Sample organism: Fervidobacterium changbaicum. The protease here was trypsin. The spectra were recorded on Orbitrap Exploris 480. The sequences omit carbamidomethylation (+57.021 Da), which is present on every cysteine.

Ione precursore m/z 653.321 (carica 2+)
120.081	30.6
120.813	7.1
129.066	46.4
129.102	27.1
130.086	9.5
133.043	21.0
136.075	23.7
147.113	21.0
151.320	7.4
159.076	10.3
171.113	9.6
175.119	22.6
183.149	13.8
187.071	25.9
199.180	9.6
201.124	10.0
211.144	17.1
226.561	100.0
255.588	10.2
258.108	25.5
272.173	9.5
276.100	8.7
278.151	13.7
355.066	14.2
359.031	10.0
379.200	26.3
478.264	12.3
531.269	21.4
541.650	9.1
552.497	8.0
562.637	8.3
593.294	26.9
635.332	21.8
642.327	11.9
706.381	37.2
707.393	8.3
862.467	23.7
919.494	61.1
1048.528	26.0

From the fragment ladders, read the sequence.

The precursor has m/z 653.321 and charge 2+, which gives a neutral mass of 1304.627 Da.

Beginning at water plus a proton (19.018), read the y ions from the C-terminus:
y1 147.113: +128.095 = K
y2 278.151: +131.038 = M
y3 379.200: +101.049 = T
y4 478.264: +99.064 = V
y5 593.294: +115.030 = D
y6 706.381: +113.087 = L/I
y? 862.467: +156.086 = a gap that fits R, or G + V (order open)
y? 919.494: +57.027 = G
y? 1048.528: +129.034 = E
Beyond the last y ion, up to the whole peptide (MH+): 257.11 = a gap that fits A + W, or E + Q (order open)

b ions in order from the N-terminus, measured from a proton (1.007):
b? 129.066: +128.059 = a gap that fits Q, or A + G (order open)
b? 258.108: +129.042 = E

Result: <gap 128.059>EEG<gap 156.086>LDVTMK, incomplete where a mass is shown. I and L are not distinguished.

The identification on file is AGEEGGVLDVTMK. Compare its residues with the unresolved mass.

128.059 = AG (calculated 128.059)
156.086 = GV (calculated 156.090)
Total: 1304.628 Da calculated, 1304.627 Da from the precursor.

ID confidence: confident
Peak assignments: y9+ = 919.494; b2+ = 129.066; y6+ = 706.381; y1-H2O+ = 129.102; y5+ = 593.294; y3+ = 379.200; y10+ = 1048.528; internal GE = 187.071; b3+ = 258.108; y8+ = 862.467; y1+ = 147.113; y2+ = 278.151; y4+ = 478.264; internal GE-CO = 159.076; internal VT = 201.124; y1-NH3+ = 130.086